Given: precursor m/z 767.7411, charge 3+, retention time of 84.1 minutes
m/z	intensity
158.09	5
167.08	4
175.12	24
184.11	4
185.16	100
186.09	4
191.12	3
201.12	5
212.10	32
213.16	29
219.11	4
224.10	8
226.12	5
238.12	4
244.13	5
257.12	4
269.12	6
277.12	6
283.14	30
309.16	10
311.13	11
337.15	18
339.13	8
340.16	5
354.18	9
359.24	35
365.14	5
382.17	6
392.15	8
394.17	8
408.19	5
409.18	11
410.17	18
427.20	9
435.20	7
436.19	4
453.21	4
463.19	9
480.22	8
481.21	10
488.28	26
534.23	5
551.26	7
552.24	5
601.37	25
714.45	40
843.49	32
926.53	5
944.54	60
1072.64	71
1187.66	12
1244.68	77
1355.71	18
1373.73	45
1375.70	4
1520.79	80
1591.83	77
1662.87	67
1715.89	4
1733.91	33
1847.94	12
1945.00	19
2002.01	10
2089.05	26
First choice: VLSGPNAAAFEGDKTELIEAIR [99%]
Chemical formula: C101H165N27O34
Backbone bonds with an ion: 19 of 21
Organism: Priestia megaterium
Stretches of unproven order: V1-L2, A20-I21
Assigned peaks:
158.09	5	y1-NH3+
167.08	4	n/a
175.12	24	y1+
184.11	4	PN-CO internal
185.16	100	a2+
186.09	4	NA internal
191.12	3	AF-CO internal
201.12	5	LS internal
212.10	32	PN internal
213.16	29	b2+
219.11	4	AF internal
224.10	8	n/a
226.12	5	n/a
238.12	4	n/a
244.13	5	DK internal
257.12	4	NAA internal
269.12	6	GPN internal
277.12	6	FE internal
283.14	30	PNA internal
309.16	10	n/a
311.13	11	n/a
337.15	18	n/a
339.13	8	n/a
340.16	5	GPNA internal
354.18	9	PNAA internal
359.24	35	y3+
365.14	5	n/a
382.17	6	n/a
392.15	8	n/a
394.17	8	n/a
408.19	5	n/a
409.18	11	n/a
410.17	18	n/a
427.20	9	n/a
435.20	7	n/a
436.19	4	n/a
453.21	4	n/a
463.19	9	n/a
480.22	8	n/a
481.21	10	n/a
488.28	26	y4+
534.23	5	n/a
551.26	7	n/a
552.24	5	n/a
601.37	25	y5+
714.45	40	y6+
843.49	32	y7+
926.53	5	y8-H2O+
944.54	60	y8+
1072.64	71	y9+
1187.66	12	y10+
1244.68	77	y11+
1355.71	18	y12-H2O+
1373.73	45	y12+
1375.70	4	n/a
1520.79	80	y13+
1591.83	77	y14+
1662.87	67	y15+
1715.89	4	y16-H2O+
1733.91	33	y16+
1847.94	12	y17+
1945.00	19	y18+
2002.01	10	y19+
2089.05	26	y20+

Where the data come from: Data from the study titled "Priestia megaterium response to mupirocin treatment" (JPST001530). Species of origin: Priestia megaterium NBRC 15308 = ATCC 14581. The sample: strain: NBRC 15308 (ATCC 14581). Digestion: trypsin. Instrument: Q Exactive.